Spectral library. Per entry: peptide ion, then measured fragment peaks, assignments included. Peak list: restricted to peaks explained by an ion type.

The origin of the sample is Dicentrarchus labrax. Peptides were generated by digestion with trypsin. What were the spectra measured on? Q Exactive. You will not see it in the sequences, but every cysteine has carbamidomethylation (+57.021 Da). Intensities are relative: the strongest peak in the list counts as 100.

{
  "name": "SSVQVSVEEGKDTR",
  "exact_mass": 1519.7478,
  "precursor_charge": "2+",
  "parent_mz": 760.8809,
  "peak_list": [[1020.498,100,"y9"],[276.167,93,"y2"],[1119.567,55,"y10"],[228.135,36,"int(VQ)"],[256.130,35,"b3-H2O"],[834.395,32,"y7"],[705.354,23,"y6"],[402.199,22,"b4"],[933.466,22,"y8"],[576.311,15,"y5"],[615.809,13,"y11-NH3++"],[274.141,12,"b3"],[315.168,10,"int(SVQ)"],[1230.600,10,"y11-NH3"],[175.072,10,"b2"],[384.188,10,"b4-H2O"],[501.268,9,"b5"],[1245.592,8,"b12"],[559.286,5,"y5-NH3"],[327.204,5,"int(VQV)"],[588.295,5,"b6"]]
}
Assignment confidence: 0.99